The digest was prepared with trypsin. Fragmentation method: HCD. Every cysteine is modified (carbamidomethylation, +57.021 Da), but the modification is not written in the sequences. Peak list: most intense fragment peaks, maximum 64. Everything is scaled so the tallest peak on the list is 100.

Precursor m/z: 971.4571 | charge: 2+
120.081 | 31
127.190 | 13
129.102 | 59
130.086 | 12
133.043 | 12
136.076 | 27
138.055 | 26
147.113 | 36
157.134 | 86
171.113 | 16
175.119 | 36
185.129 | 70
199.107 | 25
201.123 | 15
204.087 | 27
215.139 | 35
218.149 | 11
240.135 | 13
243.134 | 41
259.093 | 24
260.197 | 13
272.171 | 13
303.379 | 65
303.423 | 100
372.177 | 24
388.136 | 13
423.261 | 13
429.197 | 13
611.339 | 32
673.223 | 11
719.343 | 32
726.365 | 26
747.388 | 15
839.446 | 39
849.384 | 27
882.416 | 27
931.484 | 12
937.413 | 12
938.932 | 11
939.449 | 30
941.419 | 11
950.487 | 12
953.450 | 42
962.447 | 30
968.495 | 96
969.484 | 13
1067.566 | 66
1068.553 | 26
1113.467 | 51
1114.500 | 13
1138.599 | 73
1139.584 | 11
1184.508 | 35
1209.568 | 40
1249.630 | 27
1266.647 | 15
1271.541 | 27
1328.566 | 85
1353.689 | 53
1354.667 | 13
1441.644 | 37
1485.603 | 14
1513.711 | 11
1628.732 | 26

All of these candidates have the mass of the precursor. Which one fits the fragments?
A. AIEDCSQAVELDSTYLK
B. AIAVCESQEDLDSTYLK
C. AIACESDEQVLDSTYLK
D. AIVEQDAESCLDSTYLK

A fits best. Count of matched b and y ions: 15 for A, 7 for B, 7 for C and 7 for D.

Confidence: near certain
Ion assignments: 147.11 -> y1 | 260.20 -> y2 | 423.26 -> y3 | 611.34 -> y5 | 726.37 -> y6 | 839.45 -> y7 | 968.50 -> y8 | 1067.57 -> y9 | 1138.60 -> y10 | 1266.65 -> y11 | 1353.69 -> y12 | 1513.71 -> y13 | 1628.73 -> y14 | 185.13 -> b2 | 429.20 -> b4 | 129.10 -> y1-H2O | 130.09 -> y1-NH3 | 950.49 -> y8-H2O | 1249.63 -> y11-NH3 | 157.13 -> a2 | 962.45 -> parent-H2O++ | 133.04 -> imm C(cam) | 136.08 -> imm Y